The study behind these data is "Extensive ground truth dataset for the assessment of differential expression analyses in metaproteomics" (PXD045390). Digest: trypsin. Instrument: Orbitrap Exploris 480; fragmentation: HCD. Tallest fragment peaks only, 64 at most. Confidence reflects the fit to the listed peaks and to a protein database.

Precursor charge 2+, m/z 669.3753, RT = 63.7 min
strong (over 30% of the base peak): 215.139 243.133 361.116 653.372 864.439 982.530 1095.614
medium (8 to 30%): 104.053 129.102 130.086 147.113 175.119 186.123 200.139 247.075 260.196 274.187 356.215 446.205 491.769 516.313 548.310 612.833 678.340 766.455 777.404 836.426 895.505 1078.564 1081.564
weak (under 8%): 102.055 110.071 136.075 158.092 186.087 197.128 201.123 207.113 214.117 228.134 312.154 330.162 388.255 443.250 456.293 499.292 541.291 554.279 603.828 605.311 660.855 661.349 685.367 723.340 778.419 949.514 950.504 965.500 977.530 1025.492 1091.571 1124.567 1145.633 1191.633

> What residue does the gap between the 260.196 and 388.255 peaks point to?
Gap of 128.059 observed, consistent with residue mass 128.059 for glutamine (Q).

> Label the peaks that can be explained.
147.11 [y1 +K]; 260.20 [y2 +L]; 388.26 [y3 +Q]; 516.31 [y4 +Q]; 653.37 [y5 +H]; 766.46 [y6 +L]; 895.51 [y7 +E]; 982.53 [y8 +S]; 491.77 [y8^2+]; 1095.61 [y9 +I]; 548.31 [y9^2+]; 612.83 [y10^2+ +E]; 243.13 [b2 +LE]; 356.22 [b3 +I]; 443.25 [b4 +S]; 1191.63 [b10]; 129.10 [y1-18]; 130.09 [y1-17]; 499.29 [y4-17]; 965.50 [y8-17]; 603.83 [y10-18^2+]; 554.28 [b5-18]; 215.14 [a2]; 660.86 [prec-17^2+]; 201.12 [internal-IS]; 102.06 [immonium E]; 110.07 [immonium H]

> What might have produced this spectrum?
LEISELHQQLK - 0.99
Probably mixed in: MDNISVSTTDVR, 2+, precursor 669.32. Ions: 175.12 [y1]; 247.08 [b2]; 274.19 [y2]; 361.12 [b3]; 678.34 [y6]; 777.40 [y7]; 864.44 [y8]; 977.53 [y9]; 1091.57 [y10]